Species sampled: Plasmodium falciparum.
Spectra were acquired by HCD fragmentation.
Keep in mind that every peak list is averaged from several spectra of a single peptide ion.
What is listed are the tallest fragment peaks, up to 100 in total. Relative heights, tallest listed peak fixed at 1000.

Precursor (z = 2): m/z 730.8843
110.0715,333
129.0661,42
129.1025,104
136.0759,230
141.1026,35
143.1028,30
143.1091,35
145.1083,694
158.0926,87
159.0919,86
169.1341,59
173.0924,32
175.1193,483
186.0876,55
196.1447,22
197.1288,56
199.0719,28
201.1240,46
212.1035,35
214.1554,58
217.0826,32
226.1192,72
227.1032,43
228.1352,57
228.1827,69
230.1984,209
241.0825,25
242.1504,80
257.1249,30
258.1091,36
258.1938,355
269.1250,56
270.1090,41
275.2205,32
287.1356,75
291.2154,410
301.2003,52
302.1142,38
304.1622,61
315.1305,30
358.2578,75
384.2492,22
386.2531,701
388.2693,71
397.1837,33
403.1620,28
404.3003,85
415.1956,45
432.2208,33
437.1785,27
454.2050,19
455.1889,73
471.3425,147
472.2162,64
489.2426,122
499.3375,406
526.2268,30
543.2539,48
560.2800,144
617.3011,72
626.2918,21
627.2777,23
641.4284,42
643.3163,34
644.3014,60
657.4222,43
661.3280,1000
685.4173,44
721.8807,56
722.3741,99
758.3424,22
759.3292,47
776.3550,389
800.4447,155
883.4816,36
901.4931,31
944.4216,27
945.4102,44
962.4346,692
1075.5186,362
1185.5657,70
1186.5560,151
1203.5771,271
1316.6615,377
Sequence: [+144.1021]-LQLWDTAGQER, probability 0.99
Formula: C61[13C]3H101N18[15N]O20
Monoisotopic mass: 1459.7541 Da
Matched intensity: 74%
Bonds covered: 10 of 10
Stretches of unproven order: none
Ion assignments:
  175.1193 y1
  304.1622 y2
  432.2208 y3
  489.2426 y4
  560.2800 y5
  661.3280 y6
  776.3550 y7
  962.4346 y8
  1075.5186 y9
  1203.5771 y10
  258.1938 b1
  386.2531 b2
  499.3375 b3
  685.4173 b4
  800.4447 b5
  901.4931 b6
  158.0926 y1-NH3
  287.1356 y2-NH3
  415.1956 y3-NH3
  472.2162 y4-NH3
  543.2539 y5-NH3
  643.3163 y6-H2O
  644.3014 y6-NH3
  758.3424 y7-H2O
  759.3292 y7-NH3
  944.4216 y8-H2O
  945.4102 y8-NH3
  1185.5657 y10-H2O
  1186.5560 y10-NH3
  883.4816 b6-H2O
  230.1984 a1
  358.2578 a2
  471.3425 a3
  657.4222 a4
  721.8807 p-H2O++
  722.3741 p-NH3++
  129.0661 internal-AG
  173.0924 internal-TA
  186.0876 internal-GQ
  199.0719 internal-DT-H2O
  214.1554 internal-QL-CO
  217.0826 internal-DT
  242.1504 internal-QL
  257.1249 internal-AGQ
  258.1091 internal-QE
  302.1142 internal-WD
  315.1305 internal-GQE
  403.1620 internal-WDT
  159.0919 imm. W
  145.1083 intact tag